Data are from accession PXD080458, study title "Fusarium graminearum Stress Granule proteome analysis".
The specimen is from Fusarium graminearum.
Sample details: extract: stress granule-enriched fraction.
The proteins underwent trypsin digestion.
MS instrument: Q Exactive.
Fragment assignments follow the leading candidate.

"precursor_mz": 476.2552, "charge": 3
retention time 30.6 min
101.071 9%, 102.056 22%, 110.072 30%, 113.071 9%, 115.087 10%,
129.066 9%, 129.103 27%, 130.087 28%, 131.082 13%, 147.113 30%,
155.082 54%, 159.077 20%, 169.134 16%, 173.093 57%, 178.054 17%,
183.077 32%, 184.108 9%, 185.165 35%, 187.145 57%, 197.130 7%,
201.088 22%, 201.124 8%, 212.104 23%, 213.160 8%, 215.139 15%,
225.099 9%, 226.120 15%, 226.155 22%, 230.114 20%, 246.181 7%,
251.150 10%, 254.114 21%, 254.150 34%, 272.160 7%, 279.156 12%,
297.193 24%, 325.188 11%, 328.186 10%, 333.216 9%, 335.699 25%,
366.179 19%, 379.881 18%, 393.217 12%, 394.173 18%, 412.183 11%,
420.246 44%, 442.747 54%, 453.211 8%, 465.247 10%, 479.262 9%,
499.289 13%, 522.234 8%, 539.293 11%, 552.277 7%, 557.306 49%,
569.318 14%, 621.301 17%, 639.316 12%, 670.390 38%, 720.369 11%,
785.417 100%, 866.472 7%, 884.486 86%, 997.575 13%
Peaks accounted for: y1 147.113 | y2 246.181 | y3 333.216 | y4 420.246 | y5 557.306 | y5++ 279.156 | y6 670.390 | y6++ 335.699 | y7 785.417 | y8 884.486 | y8++ 442.747 | y9 997.575 | y9++ 499.289 | b2 201.088 | y1-H2O 129.103 | y1-NH3 130.087 | y5-H2O 539.293 | y8-H2O 866.472 | y11-H2O++ 569.318 | b2-H2O 183.077 | b3-H2O 254.114 | b5-H2O 412.183 | a1 102.056 | a2 173.093 | internal-AG-CO 101.071 | internal-AG 129.066 | internal-GT-CO 131.082 | internal-GT 159.077 | internal-IV-CO 185.165 | internal-TI-CO 187.145 | internal-TI-H2O 197.130 | internal-AGT-H2O 212.104 | internal-IV 213.160 | internal-TI 215.139 | internal-HS 225.099 | internal-AGT 230.114 | internal-IH 251.150 | internal-GTI-H2O 254.150 | internal-GTI 272.160 | internal-IVD 328.186 | internal-DIH 366.179 | internal-DIHS 453.211 | internal-VDIH 465.247 | imm H 110.072
Suggested sequence: EAAGTIVDIHSSVK
Match confidence: high, 99%
PTMs: none
Formula: C61H103N17O22
Monoisotopic mass: 1425.7464 Da
Intensity explained: 78%
Backbone bonds with an ion: 10 of 13
Measured neutral mass: 1425.744 Da
Residues the ladder does not order: E1-A2, A3-T5